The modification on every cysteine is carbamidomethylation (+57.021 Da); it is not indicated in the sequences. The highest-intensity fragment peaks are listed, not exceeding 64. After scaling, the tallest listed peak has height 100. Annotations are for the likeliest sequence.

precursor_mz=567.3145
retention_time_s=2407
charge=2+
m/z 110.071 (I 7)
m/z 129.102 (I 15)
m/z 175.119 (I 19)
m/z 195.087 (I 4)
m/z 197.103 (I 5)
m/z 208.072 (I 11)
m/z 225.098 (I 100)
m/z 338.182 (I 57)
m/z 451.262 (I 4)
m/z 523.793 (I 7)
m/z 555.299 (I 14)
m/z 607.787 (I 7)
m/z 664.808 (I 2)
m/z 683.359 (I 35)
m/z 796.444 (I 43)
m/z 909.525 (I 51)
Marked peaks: 175.119 = y1, 555.299 = y5, 683.359 = y6, 796.444 = y7, 909.525 = y8, 523.793 = y9++, 225.098 = b2, 338.182 = b3, 451.262 = b4, 197.103 = a2, 110.071 = H immonium
Best candidate: SHLLQAATHR
ID confidence: 99%
Mods: none; Chemical formula: C48H80N18O14; Precursor mass error: +3.8 ppm; Explained intensity: 90%; Bond coverage: 6 of 9; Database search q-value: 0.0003; From protein: Regulator of DnaA that prevents premature reinitiation of DNA replication (hda, Q88MA6); Measured neutral mass: 1132.614 Da; Order not shown by the fragments: A6-H9

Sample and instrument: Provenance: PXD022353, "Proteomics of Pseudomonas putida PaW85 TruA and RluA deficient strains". Organism of origin: Pseudomonas putida KT2440. Experimental condition: strain: PaW85 (KT2440 isogenic); material: whole cells; genotype: rluA deletion; medium: M9 glucose + casamino acids; time: mid-log phase. The proteins were cleaved with trypsin. Mass spectrometer used: LTQ Orbitrap XL.